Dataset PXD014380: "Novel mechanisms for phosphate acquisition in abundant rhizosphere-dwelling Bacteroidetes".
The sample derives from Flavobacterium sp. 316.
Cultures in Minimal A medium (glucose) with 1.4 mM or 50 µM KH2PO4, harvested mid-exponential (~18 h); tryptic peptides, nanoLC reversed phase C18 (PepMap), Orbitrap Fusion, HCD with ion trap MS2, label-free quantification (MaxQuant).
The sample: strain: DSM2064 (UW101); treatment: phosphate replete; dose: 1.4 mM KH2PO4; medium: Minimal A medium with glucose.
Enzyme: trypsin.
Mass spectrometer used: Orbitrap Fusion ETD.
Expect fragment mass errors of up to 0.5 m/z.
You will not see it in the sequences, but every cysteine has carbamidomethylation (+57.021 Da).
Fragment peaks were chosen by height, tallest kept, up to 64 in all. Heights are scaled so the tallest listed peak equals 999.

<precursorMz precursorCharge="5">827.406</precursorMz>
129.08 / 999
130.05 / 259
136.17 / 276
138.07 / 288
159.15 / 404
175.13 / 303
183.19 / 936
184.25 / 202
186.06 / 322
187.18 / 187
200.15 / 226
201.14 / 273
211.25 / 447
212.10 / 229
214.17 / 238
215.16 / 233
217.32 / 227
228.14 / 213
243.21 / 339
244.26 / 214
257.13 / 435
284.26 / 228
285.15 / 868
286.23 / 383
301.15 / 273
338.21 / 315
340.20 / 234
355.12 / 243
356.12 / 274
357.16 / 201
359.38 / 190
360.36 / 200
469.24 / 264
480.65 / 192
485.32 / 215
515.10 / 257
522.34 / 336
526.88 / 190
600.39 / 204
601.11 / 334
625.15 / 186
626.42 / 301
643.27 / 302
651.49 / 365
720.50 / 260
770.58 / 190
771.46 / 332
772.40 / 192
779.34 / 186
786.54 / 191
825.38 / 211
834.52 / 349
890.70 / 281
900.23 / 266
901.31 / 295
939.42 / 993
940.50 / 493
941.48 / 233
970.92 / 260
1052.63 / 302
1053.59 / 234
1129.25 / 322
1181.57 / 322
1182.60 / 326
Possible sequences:
1) HFAETGKPLFSSHMIDLSEEPIEENIEICKEYLAR - 0.75
2) HFAETGKPLFSSHMIDLSEEPLEENIEICKEYLAR - 0.20
The I/L forms fit the peaks equally well.
Observed mass: 4131.994 Da
Labelled peaks, taking the likeliest candidate: 136.17: immonium Y, 175.13: y_1, 228.14: y_2-H2O, 243.21: b_4++, 257.13: a_2, 285.15: b_2, 338.21: b_3-H2O, 356.12: b_3, 359.38: y_3, 485.32: b_4, 522.34: y_4, 526.88: y_8++, 643.27: b_6, 651.49: y_5, 720.50: b_13++, 771.46: b_7, 772.40: b_7 isotope, 779.34: y_6 or y_19+++, 890.70: y_14++, 900.23: b_16++, 939.42: y_7, 940.50: y_7 isotope, 1052.63: y_8, 1053.59: y_8 isotope, 1129.25: b_20++, 1181.57: y_9